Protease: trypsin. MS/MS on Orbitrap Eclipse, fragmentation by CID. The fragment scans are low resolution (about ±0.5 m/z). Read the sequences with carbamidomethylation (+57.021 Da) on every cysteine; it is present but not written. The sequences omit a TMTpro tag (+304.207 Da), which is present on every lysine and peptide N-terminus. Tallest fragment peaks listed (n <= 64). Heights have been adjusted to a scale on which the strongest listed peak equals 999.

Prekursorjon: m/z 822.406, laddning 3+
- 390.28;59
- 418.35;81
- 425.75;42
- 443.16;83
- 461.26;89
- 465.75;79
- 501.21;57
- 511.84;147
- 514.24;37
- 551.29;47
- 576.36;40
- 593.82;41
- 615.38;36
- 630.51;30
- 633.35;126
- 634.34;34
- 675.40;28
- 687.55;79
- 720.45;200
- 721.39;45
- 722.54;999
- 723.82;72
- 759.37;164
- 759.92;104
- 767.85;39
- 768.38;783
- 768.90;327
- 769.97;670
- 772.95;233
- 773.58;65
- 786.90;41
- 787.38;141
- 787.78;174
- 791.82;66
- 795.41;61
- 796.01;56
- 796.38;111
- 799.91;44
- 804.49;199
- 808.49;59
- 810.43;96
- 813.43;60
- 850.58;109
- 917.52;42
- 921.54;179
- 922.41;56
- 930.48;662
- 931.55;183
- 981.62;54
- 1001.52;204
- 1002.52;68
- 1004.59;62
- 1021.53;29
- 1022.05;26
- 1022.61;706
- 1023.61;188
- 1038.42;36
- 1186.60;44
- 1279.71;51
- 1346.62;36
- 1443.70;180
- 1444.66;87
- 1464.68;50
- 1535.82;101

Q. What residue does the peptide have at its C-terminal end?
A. Arginine (R).

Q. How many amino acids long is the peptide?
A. Number of residues: 21.

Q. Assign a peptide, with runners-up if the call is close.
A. LPDGYATPCGQAPLSGGESQR 99%

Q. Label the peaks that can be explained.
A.
y3	390.28
y5	576.36
y6	633.35
y7	720.45
y9	930.48
y9^2+	465.75
y10	1001.52
y12	1186.60
y12^2+	593.82
y13	1346.62
y14	1443.70
y14^2+	722.54
y15^2+	772.95
b1	418.35
b3	630.51
b4	687.55
b5	850.58
b6	921.54
b6^2+	461.26
b7	1022.61
b7^2+	511.84
b9	1279.71
b11	1464.68
b12	1535.82
b12^2+	768.38
y6-18	615.38
b7-18	1004.59
b12-18^2+	759.37
y6 isotope	634.34
y7 isotope	721.39
b6 isotope	922.41
y9 isotope	931.55
y10 isotope	1002.52
b7 isotope	1023.61
y14 isotope	1444.66

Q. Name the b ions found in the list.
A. b1, b3, b4, b5, b6, b7, b9, b11 and b12.

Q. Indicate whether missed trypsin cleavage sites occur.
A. Zero missed sites.

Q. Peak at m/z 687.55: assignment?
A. mz=687.55; ion=b4; description=the first 4 residues (LPDG), charge 1+

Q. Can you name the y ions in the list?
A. y3, y5, y6, y7, y9, y10, y12, y13, y14 and y15.